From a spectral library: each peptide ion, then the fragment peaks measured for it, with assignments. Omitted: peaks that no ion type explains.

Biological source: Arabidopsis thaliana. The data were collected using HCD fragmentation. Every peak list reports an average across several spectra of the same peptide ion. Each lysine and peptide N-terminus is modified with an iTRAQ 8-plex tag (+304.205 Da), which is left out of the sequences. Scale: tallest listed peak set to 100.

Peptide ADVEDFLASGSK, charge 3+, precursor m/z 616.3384
> 102.05 = 12.1 (imm E)
> 305.21 = 20.4 (whole tag)
> 376.25 = 31.1 (b1+)
> 451.31 = 34.3 (y1+)
> 491.27 = 71.9 (b2+)
> 538.34 = 8.8 (y2+)
> 590.34 = 28.4 (b3+)
> 595.37 = 13.8 (y3+)
> 682.40 = 14.4 (y4+)
> 719.38 = 14.3 (b4+)
> 753.44 = 8.5 (y5+)
> 834.41 = 100.0 (b5+)
> 981.48 = 16.9 (b6+)
Reliability: 0.99

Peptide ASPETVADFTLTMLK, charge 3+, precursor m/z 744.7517
> 376.25 = 79.4 (b1+)
> 451.31 = 90.2 (y1+)
> 463.28 = 100.0 (b2+)
> 564.40 = 50.2 (y2+)
> 689.37 = 52.7 (b4+)
> 772.41 = 80.1 (b5-H2O+)
> 790.42 = 78.6 (b5+)
> 889.49 = 32.0 (b6+)
> 1075.55 = 44.6 (b8+)
Reliability: 0.99

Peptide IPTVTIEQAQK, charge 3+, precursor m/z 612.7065
> 101.07 = 6.5 (imm Q)
> 171.11 = 4.4 (internal PT-CO)
> 181.10 = 7.6 (internal PT-H2O)
> 187.14 = 12.4 (internal TI-CO)
> 199.11 = 7.6 (internal PT)
> 200.10 = 3.6 (internal QA)
> 215.14 = 6.2 (internal TI)
> 305.21 = 12.7 (whole tag)
> 390.30 = 10.4 (a1+)
> 418.29 = 100.0 (b1+)
> 451.31 = 20.2 (y1+)
> 562.34 = 8.2 (y2-NH3+)
> 579.37 = 7.0 (y2+)
> 598.38 = 10.5 (b3-H2O+)
> 616.39 = 10.2 (b3+)
> 650.41 = 7.9 (y3+)
> 715.46 = 5.6 (b4+)
> 798.50 = 10.6 (b5-H2O+)
> 816.51 = 5.4 (b5+)
Reliability: 0.99